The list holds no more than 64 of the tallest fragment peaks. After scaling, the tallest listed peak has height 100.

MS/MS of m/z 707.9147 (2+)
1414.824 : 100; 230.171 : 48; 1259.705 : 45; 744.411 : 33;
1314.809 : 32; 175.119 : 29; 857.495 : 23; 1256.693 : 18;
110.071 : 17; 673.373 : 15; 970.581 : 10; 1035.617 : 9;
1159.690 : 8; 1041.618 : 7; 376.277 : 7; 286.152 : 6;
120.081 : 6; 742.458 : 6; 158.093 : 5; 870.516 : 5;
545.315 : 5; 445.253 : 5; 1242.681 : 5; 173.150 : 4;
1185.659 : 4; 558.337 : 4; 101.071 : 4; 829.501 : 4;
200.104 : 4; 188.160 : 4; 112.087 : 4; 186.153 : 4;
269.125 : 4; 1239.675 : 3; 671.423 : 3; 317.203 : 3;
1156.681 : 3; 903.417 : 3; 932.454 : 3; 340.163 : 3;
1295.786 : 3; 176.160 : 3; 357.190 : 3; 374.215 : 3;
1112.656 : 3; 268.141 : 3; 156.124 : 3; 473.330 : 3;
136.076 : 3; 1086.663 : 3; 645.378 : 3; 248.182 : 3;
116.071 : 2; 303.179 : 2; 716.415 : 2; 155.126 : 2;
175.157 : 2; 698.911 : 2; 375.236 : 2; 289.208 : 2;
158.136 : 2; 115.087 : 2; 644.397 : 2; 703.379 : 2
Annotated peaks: 175.119 [y_1 +R]; 303.179 [y_2 +Q]; 374.215 [y_3 +A]; 445.253 [y_4 +A]; 558.337 [y_5 +L]; 671.423 [y_6 +I]; 742.458 [y_7 +A]; 870.516 [y_8 +Q]; 317.203 [b_1 +(+229.16)-S]; 545.315 [b_2 +K(+100.02)]; 673.373 [b_3 +Q]; 744.411 [b_4 +A]; 857.495 [b_5 +I]; 970.581 [b_6 +L]; 1041.618 [b_7 +A]; 1112.656 [b_8 +A]; 158.093 [y_1-NH3]; 286.152 [y_2-NH3]; 357.190 [y_3-NH3]; 289.208 [a_1]; 645.378 [a_3]; 716.415 [a_4]; 829.501 [a_5]; 698.911 [prec-H2O²⁺]; 1414.824 [prec]; 101.071 [immonium Q]; 112.087 [immonium R-NH3]; 230.171 [cleaved tag]
Proposed sequence: (+229.16)-SK(+100.02)QAILAAQR
Certainty: 90%
Mods: a TMT 6/10/11-plex tag on the N-terminus and succinylation on K2; Chemical formula: C58[13C]4H108N17[15N]O19; Mass error: +0.4 ppm; Explained intensity: 60%; Cleavages seen: 9 of 9; Protein: Endothelial differentiation-related factor 1 (EDF1, O60869); Position in protein: 24-33; Organism: Homo sapiens; Order not fixed by the main ion series: none

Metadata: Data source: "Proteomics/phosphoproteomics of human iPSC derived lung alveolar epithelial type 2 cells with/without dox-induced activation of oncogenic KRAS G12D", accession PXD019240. Organism(s): Homo sapiens. Experimental condition: strain: iPSC line with NKX2-1 GFP and SFTPC tdTomato reporters; material: iPSC-derived alveolar epithelial type 2 cells; genotype: doxycycline-inducible KRAS G12D in AAVS1; extract: whole proteome; tmt mix: doxycycline vs vehicle. The enzyme used for digestion was trypsin. The data come from Q Exactive HF-X. Fragment m/z values are singly charged equivalents where a charge could be assigned, and as recorded otherwise.